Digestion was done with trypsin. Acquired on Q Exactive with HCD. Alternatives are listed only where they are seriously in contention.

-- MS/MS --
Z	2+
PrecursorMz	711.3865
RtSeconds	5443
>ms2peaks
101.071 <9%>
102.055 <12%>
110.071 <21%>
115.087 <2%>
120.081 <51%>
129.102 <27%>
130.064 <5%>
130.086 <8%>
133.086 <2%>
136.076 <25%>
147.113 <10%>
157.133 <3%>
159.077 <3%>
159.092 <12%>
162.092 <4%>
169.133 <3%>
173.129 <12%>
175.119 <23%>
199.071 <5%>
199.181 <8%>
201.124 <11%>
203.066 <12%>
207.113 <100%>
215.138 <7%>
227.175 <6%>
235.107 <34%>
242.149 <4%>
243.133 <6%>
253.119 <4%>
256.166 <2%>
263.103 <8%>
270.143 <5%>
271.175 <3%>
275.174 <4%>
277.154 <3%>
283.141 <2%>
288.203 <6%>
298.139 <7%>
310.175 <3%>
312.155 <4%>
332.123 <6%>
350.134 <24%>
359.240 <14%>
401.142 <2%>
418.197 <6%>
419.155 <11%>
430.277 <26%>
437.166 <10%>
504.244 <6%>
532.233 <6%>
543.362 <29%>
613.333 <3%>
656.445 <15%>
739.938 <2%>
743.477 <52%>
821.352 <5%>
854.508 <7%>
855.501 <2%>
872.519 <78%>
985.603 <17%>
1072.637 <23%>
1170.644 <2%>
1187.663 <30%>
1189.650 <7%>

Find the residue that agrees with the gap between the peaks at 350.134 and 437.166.
Difference 87.032, in line with serine (S) (residue mass 87.032).

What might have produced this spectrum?
1. SFDSLESLIAAIR - 99%

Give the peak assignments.
Imm-E at 102.055; Imm-F at 120.081; internal-SL-CO at 173.129; y1+ at 175.119; internal-LI-CO at 199.181; internal-SL at 201.124; internal-DS at 203.066; a2+ at 207.113; internal-LE-CO at 215.138; internal-LI at 227.175; b2+ at 235.107; internal-LE at 243.133; internal-IAA at 256.166; internal-FD at 263.103; y2-NH3+ at 271.175; y2+ at 288.203; b3-H2O+ at 332.123; b3+ at 350.134; y3+ at 359.240; b4-H2O+ at 419.155; y4+ at 430.277; b4+ at 437.166; y5+ at 543.362; y6+ at 656.445; y7+ at 743.477; y8-H2O+ at 854.508; y8+ at 872.519; y9+ at 985.603; y10+ at 1072.637; y11-NH3+ at 1170.644; y11+ at 1187.663

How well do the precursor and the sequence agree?
Expected m/z 711.3854; deviation +1.6 ppm.

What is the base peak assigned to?
m/z 207.113 = a2+; the first 2 residues (SF), charge 1+, minus CO.